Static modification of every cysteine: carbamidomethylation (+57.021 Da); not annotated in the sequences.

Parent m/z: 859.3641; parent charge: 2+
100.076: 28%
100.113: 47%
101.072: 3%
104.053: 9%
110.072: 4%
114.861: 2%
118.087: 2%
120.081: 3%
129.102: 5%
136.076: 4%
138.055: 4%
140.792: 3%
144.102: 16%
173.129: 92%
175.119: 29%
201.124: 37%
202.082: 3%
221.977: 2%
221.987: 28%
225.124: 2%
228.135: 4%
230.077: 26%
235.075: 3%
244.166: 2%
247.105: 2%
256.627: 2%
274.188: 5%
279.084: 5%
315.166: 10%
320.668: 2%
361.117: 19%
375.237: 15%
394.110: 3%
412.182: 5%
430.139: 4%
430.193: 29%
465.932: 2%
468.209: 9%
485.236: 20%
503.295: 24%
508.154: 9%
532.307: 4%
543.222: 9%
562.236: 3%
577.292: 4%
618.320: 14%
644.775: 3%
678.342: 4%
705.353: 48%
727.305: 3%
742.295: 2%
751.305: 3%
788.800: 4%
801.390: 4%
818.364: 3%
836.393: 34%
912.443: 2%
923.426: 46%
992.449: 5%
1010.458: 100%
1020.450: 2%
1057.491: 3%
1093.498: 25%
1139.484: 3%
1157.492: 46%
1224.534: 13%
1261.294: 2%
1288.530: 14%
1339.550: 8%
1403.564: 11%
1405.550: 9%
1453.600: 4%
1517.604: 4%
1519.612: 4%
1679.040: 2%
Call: SINDMM(ox)SSMSDQTVR [confident, 99%]
Elemental formula: C65H112N20O28S3 | Calculated mass: 1716.7117 Da | Share of listed intensity explained: 73% | From protein: Dedicator of cytokinesis protein 1 (DOCK1, Q14185) | Residues whose order the peaks leave open: S1-I2
Annotated peaks:
ion	m/z
immonium Q	101.072
immonium M	104.053
a2	173.129
y1	175.119
b2	201.124
internal ND-CO	202.082
internal IN	228.135
internal ND	230.077
internal M(ox)S	235.075
y2	274.188
internal MM(ox)	279.084
b3	315.166
internal NDM	361.117
y3	375.237
internal DMM(ox)	394.110
b4-H2O	412.182
b4	430.193
y4	503.295
internal NDMM(ox)	508.154
b5-H2O	543.222
y5	618.320
y11^2+	644.775
y6	705.353
y7	836.393
y8	923.426
y9-H2O	992.449
y9	1010.458
y10-CH4SO	1093.498
y10-H2O	1139.484
y10	1157.492
y11-CH4SO	1224.534
y11	1288.530
y12	1403.564
y13-CH4SO	1453.600
y13	1517.604

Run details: organism=Homo sapiens. The sample: material: kidney tissue; method: LC-MS/MS, Q Exactive HF. Digestion was done with trypsin. Fragmentation = HCD.